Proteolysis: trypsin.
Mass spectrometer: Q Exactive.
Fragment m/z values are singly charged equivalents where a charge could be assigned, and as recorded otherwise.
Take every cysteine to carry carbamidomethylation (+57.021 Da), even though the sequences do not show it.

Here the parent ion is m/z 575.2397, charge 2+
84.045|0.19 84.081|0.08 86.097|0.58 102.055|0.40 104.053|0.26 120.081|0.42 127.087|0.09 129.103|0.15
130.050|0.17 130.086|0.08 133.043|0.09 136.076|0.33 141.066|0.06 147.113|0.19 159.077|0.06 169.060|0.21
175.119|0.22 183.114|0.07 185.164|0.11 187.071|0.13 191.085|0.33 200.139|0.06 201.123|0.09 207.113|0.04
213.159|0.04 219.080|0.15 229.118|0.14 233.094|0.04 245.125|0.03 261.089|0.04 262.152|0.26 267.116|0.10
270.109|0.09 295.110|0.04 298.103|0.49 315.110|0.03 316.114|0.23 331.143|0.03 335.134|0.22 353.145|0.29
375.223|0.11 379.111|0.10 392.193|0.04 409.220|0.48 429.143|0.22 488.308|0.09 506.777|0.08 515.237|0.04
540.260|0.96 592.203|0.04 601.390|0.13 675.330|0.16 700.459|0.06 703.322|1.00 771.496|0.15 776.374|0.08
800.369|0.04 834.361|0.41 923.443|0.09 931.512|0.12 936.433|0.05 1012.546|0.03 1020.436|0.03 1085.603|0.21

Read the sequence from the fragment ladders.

Precursor (2+) at m/z 575.2397: neutral mass 1148.465 Da.

y series, read from the C-terminus, starting from water plus a proton (19.018):
y1 175.119: +156.101 = R
y2 262.152: +87.033 = S
y3 409.220: +147.068 = F
y4 540.260: +131.040 = M
y5 703.322: +163.062 = Y
y6 834.361: +131.039 = M
y? 1020.436: +186.075 = a gap, perhaps W, or A + D, or E + G
From the last y ion up to MH+: 129.04 = E

Reading the b ions from the N-terminus, with a proton (1.007) as the start:
b? 187.071: +186.064 = a gap, perhaps W, or A + D, or E + G
b? 316.114: +129.043 = E

Across the two ladders, b 187.071 to the complement of y 1020.436: 57.03 = G

matched_peptide = EGEMYMFSR; calculated_mass = 1148.463 Da.

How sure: near certain
Peak labels: 703.322 -> y5; 540.260 -> y4; 298.103 -> b3-H2O; 409.220 -> y3; 120.081 -> F immonium; 834.361 -> y6; 102.055 -> a1; 136.076 -> Y immonium; 262.152 -> y2; 104.053 -> M immonium; 316.114 -> b3; 175.119 -> y1; 429.143 -> b4-H2O; 169.060 -> b2-H2O; 84.045 -> E-H2O immonium; 187.071 -> b2; 267.116 -> int. MY-CO; 159.077 -> a2; 261.089 -> int. EM; 295.110 -> int. MY; 592.203 -> b5-H2O; 392.193 -> y3-NH3; 233.094 -> int. EM-CO; 1020.436 -> y8; 245.125 -> y2-NH3